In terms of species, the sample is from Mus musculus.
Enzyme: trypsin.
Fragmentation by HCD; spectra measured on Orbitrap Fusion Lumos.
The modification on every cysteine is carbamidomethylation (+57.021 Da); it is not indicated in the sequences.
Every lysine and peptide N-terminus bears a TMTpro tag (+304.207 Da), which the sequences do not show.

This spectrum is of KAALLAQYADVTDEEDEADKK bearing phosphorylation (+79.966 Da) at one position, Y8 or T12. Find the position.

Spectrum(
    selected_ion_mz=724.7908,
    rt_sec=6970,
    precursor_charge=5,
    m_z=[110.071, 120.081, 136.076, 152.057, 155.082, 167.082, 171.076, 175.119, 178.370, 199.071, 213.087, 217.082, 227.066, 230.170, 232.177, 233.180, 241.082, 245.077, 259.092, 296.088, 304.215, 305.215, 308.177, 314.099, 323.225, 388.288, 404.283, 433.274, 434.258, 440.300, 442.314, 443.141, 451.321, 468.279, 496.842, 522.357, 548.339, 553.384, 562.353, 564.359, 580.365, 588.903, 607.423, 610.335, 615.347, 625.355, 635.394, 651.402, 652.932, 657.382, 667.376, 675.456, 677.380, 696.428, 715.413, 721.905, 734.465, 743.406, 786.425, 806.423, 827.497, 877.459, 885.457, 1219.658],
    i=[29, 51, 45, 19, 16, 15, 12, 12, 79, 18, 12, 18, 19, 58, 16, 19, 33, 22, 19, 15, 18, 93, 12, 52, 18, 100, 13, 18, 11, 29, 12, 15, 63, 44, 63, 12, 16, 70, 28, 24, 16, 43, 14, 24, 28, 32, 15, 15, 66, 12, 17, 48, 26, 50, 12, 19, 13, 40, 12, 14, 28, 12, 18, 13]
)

KAALLAQYADVT(ph)DEEDEADKK, with T12 as the site. Compatible with b8^2 at 734.465 and b10^2 at 827.497: T12. Not compatible: Y8.

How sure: 99%
Assigned peaks: 451.321 y1 | 442.314 y2^2 | 657.382 y6^2 | 721.905 y7^2 | 786.425 y8^2 | 440.300 b3^2 | 496.842 b4^2 | 553.384 b5^2 | 588.903 b6^2 | 652.932 b7^2 | 734.465 b8^2 | 827.497 b10^2 | 885.457 y10-H3PO4^2 | 136.076 Y immonium | 305.215 whole tag